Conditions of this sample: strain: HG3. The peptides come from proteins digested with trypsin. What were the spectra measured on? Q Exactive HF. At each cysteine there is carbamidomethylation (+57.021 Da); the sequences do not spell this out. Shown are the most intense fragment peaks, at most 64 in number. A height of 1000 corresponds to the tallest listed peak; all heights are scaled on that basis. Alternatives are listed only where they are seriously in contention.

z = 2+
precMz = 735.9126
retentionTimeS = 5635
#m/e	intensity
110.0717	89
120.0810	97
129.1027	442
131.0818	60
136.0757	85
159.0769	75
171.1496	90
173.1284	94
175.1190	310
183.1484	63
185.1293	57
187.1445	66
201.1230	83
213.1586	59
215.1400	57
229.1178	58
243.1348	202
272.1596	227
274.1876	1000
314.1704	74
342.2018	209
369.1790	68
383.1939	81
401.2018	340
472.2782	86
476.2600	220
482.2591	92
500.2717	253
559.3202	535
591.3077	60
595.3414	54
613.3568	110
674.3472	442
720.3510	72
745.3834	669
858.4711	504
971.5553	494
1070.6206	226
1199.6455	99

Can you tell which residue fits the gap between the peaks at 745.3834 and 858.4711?
Gap: 113.0877 | Match: leucine or isoleucine (L/I) | Residue mass: 113.0841

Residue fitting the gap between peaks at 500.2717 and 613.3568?
The residue matching the gap of 113.0851 is leucine or isoleucine (L/I), residue mass 113.0841.

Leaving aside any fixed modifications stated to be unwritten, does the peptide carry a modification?
Yes. To be listed: deamidation on N9.

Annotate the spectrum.
y1 175.1190; y2 274.1876; y5 559.3202; y6 674.3472; y7 745.3834; y8 858.4711; y9 971.5553; y10 1070.6206; b2 159.0769; b3 272.1596; b4 401.2018; b5 500.2717; b6 613.3568; b4-H2O 383.1939; b5-H2O 482.2591; b6-H2O 595.3414; a2 131.0818; a5 472.2782; internal AI 185.1293; internal EV-CO 201.1230; internal VL 213.1586; internal IE-CO 215.1400; internal EV 229.1178; internal IE 243.1348; internal AIE 314.1704; internal IEV 342.2018

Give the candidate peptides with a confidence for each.
SAIEVLLAN(deam)GIDVR (confidence 0.99)

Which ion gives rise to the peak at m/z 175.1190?
What appears at m/z 175.1190 is y1, namely the last residue (R), charge 1+.